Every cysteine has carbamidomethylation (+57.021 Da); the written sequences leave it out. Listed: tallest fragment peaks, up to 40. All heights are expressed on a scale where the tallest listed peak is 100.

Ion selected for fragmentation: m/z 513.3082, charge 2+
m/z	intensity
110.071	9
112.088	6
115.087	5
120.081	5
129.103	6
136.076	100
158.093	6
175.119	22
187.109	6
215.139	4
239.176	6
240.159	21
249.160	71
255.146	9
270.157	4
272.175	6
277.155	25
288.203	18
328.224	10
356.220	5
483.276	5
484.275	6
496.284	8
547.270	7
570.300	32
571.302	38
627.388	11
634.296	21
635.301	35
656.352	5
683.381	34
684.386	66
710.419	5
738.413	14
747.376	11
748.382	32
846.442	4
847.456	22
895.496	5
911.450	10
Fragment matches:
175.12  y1 +R
288.20  y2 +L
627.39  y5 +PLE
496.28  b4
738.41  b6 +LE
158.09  y1-17
895.50  y7-17
215.14  a2
710.42  a6
112.09  immonium R-17
Sequences that fit:
- LERPLELR | favoured

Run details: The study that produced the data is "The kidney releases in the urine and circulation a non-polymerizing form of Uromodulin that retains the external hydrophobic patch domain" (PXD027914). Taxon: Homo sapiens. Experimental condition: material: urine; method: Orbitrap Exploris 480, FAIMS 3 compensation voltages, 180 min gradient. The enzyme used for digestion was trypsin. The method of fragmentation was HCD.